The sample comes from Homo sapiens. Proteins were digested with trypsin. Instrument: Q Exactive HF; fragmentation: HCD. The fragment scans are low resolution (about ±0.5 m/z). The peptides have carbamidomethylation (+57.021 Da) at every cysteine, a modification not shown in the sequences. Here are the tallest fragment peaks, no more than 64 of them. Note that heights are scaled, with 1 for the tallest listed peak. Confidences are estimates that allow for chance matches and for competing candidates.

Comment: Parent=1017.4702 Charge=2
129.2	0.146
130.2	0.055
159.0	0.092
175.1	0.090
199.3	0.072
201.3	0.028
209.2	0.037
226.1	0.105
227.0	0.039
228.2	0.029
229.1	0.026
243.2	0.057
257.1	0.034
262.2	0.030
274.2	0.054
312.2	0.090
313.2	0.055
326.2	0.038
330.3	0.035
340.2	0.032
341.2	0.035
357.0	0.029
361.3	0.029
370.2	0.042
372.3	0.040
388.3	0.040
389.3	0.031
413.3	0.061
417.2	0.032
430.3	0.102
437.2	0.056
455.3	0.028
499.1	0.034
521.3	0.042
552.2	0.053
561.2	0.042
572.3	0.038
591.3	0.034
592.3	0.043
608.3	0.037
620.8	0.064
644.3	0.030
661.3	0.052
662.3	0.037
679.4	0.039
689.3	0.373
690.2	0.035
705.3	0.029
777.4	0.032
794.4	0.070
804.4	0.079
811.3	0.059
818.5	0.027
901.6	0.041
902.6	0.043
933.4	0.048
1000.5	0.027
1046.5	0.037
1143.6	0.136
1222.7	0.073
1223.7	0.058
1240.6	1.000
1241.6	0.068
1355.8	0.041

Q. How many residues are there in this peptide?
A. A total of 18 residues.

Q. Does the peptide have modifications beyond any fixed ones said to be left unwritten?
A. The answer is no.

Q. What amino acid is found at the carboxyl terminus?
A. Arginine, i.e. R.

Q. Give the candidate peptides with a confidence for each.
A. WSNKYDPPLEDGAMPSAR
Estimated confidence: confident

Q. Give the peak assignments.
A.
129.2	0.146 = none
130.2	0.055 = none
159.0	0.092 = none
175.1	0.090 = y1
199.3	0.072 = none
201.3	0.028 = none
209.2	0.037 = none
226.1	0.105 = none
227.0	0.039 = none
228.2	0.029 = none
229.1	0.026 = none
243.2	0.057 = none
257.1	0.034 = none
262.2	0.030 = none
274.2	0.054 = b2
312.2	0.090 = none
313.2	0.055 = none
326.2	0.038 = none
330.3	0.035 = none
340.2	0.032 = none
341.2	0.035 = none
357.0	0.029 = none
361.3	0.029 = none
370.2	0.042 = b3-H2O
372.3	0.040 = none
388.3	0.040 = b3
389.3	0.031 = none
413.3	0.061 = y4-NH3
417.2	0.032 = none
430.3	0.102 = y4
437.2	0.056 = none
455.3	0.028 = none
499.1	0.034 = none
521.3	0.042 = none
552.2	0.053 = none
561.2	0.042 = y5
572.3	0.038 = y11^2+
591.3	0.034 = none
592.3	0.043 = none
608.3	0.037 = none
620.8	0.064 = none
644.3	0.030 = none
661.3	0.052 = b5-H2O
662.3	0.037 = none
679.4	0.039 = b5
689.3	0.373 = y7
690.2	0.035 = y7 isotope
705.3	0.029 = none
777.4	0.032 = b6-NH3
794.4	0.070 = b6
804.4	0.079 = y8
811.3	0.059 = none
818.5	0.027 = none
901.6	0.041 = none
902.6	0.043 = none
933.4	0.048 = y9
1000.5	0.027 = none
1046.5	0.037 = y10
1143.6	0.136 = y11
1222.7	0.073 = y12-H2O
1223.7	0.058 = y12-H2O isotope
1240.6	1.000 = y12
1241.6	0.068 = y12 isotope
1355.8	0.041 = y13

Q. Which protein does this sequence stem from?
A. F-actin-capping protein subunit beta (CAPZB, P47756), residues 75 to 92.